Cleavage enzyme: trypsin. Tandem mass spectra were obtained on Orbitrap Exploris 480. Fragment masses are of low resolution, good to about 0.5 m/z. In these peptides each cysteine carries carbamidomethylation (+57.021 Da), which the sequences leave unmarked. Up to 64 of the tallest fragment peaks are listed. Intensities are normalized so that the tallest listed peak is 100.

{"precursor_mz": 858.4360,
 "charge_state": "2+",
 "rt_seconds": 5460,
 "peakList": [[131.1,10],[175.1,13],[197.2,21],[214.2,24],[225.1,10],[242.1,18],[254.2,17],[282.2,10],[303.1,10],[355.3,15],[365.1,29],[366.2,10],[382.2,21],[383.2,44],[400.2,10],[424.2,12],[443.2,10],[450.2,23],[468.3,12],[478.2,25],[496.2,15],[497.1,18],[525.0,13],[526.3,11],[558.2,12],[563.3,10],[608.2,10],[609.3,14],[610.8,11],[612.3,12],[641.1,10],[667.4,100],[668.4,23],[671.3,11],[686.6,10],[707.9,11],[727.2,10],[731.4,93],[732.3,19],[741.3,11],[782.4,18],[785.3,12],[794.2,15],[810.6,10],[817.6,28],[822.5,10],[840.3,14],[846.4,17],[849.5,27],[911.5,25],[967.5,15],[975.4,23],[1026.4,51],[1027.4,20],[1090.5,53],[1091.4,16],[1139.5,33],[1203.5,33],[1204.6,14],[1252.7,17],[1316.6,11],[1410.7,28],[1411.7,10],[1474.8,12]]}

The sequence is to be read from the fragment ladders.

Precursor m/z 858.4360 at 2+ works out to 1714.857 Da neutral mass.

The y series goes from the C-terminus, and its starting value is water plus a proton (19.018):
y1 175.1: +156.1 = R
y2 303.1: +128.0 = K/Q
y3 450.2: +147.1 = maybe F, or M(+15.99)
y4 563.3: +113.1 = L/I
y6 731.4: +168.1 = possibly A + P
y7 846.4: +115.0 = D
y8 975.4: +129.0 = E
y9 1090.5: +115.1 = D
y10 1203.5: +113.0 = L/I
y11 1316.6: +113.1 = L/I
y13 1474.8: +158.2 = possibly A + S, or G + T
Final y -> MH+: 241.1 = possibly K/Q + L/I

b-ion ladder, read starting at the N-terminus, from a single proton (1.007):
b2 242.1: +241.1 = possibly K/Q + L/I
b4 400.2: +158.1 = possibly A + S, or G + T
b ion 741.3: +341.1 = a gap, left open

Reading, N- to C-terminus: <241.1><158.1>LLDED<168.1>L<147.1>(K/Q)R (unresolved stretches are given as masses). Any L could be I.

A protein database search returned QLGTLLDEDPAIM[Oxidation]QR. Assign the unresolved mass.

The gap of 241.1 is QL, calculated 241.143.
The gap of 158.1 is GT, calculated 158.069.
The gap of 168.1 is PA, calculated 168.090.
The gap of 147.1 is M[Oxidation], calculated 147.035.
Its calculated mass is 1714.856 Da, and the precursor gives 1714.857.

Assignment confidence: firm
Peak identities: {"175.1": "y1", "303.1": "y2", "450.2": "y3", "563.3": "y4", "731.4": "y6", "846.4": "y7", "975.4": "y8", "1090.5": "y9", "1203.5": "y10", "1316.6": "y11", "1474.8": "y13", "242.1": "b2", "400.2": "b4", "741.3": "b7", "225.1": "b2-NH3", "282.2": "b3-NH3", "382.2": "b4-H2O", "383.2": "b4-NH3", "496.2": "b5-NH3", "609.3": "b6-NH3", "967.5": "b9-H2O", "214.2": "a2", "849.5": "parent-H2O 2+", "732.3": "y6 isotope", "1091.4": "y9 isotope", "1204.6": "y10 isotope"}